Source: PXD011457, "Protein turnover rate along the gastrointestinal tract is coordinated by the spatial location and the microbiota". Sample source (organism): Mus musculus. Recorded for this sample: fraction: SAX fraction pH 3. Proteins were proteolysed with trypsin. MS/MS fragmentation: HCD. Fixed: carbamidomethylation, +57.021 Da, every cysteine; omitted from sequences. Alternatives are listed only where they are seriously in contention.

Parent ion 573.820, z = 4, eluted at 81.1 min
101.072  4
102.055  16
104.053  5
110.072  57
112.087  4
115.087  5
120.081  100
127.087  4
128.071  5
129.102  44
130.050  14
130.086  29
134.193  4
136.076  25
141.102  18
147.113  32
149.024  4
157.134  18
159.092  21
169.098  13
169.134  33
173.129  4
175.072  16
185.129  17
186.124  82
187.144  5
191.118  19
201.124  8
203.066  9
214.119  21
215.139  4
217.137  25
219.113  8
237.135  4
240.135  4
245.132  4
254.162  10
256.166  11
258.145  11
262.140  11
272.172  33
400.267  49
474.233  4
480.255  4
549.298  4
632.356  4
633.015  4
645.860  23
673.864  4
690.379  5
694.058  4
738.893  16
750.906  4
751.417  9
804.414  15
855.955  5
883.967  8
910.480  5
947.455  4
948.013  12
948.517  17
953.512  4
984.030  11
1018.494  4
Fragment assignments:
m/z 186.124: a2
m/z 110.072: H immonium
m/z 129.102: y1-18
m/z 147.113: y1
m/z 130.086: y1-17
m/z 214.119: b2
m/z 159.092: W immonium
m/z 948.517: y16^2 iso1
m/z 102.055: E immonium
m/z 948.013: y16^2
m/z 262.140: y2
m/z 256.166: int IAA
m/z 855.955: y14^2
m/z 480.255: y4-18
m/z 112.087: R-17 immonium
Best match: NVIAALNSRTGEILWRHVDK
Probability: 90%
Close rivals: none found
Chemical formula: C101H166N32O29; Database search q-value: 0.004; Protein's organism: Mus musculus; Observed mass: 2291.251 Da